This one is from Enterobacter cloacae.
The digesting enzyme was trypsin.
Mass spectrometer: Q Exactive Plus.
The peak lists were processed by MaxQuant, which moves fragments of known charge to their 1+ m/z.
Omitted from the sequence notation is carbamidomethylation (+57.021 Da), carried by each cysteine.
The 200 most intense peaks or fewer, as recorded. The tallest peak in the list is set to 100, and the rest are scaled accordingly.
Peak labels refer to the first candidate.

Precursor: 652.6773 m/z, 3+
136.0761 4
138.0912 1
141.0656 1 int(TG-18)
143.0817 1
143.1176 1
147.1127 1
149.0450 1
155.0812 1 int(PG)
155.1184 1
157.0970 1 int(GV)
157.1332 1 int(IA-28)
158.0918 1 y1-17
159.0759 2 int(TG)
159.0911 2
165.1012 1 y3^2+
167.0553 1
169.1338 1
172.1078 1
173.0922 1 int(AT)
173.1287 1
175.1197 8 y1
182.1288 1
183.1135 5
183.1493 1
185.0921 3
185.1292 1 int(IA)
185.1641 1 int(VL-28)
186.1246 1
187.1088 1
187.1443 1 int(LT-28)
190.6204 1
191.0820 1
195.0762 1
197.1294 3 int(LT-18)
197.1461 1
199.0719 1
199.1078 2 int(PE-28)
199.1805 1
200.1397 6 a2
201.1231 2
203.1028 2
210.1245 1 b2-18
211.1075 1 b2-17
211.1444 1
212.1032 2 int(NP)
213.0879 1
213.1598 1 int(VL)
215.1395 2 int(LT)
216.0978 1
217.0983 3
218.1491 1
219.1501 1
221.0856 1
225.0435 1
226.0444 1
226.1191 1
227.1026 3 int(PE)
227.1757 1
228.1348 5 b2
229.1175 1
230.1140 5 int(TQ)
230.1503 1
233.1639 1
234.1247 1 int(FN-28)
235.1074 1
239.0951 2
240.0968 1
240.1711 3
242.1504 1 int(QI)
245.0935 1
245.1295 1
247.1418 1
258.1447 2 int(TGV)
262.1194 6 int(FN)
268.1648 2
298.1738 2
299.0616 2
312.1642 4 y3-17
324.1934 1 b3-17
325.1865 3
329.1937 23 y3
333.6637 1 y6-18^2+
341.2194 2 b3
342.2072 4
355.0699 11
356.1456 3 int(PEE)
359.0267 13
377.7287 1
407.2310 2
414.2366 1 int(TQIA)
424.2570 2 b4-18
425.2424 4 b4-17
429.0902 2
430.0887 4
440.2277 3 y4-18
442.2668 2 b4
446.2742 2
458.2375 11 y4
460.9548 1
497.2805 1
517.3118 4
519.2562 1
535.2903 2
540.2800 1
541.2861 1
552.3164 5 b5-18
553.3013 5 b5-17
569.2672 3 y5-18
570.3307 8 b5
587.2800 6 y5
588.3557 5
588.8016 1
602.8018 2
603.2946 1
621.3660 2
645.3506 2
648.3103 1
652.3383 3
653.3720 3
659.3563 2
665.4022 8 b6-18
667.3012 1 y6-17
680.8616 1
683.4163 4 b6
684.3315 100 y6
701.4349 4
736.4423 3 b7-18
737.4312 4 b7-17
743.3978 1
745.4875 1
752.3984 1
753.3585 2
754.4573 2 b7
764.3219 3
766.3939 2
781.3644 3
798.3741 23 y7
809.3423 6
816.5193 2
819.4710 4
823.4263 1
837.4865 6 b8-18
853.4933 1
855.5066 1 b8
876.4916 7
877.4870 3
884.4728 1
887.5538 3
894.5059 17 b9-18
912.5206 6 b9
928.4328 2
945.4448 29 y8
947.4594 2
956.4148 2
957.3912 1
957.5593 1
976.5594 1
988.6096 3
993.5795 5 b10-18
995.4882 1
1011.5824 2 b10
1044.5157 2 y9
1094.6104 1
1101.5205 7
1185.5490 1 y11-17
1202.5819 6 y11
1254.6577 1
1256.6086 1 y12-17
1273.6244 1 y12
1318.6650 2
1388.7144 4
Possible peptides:
1. QVLTQIATGVFNPEEPGR - 0.99
PTMs: none; Molecular formula: C86H138N24O28; Error: -0.6 ppm; Intensity explained: 64%; Cleavages seen: 15 of 17; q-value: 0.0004; Observed mass: 1955.010 Da; Stretches of unproven order: Q1-V2, P16-G17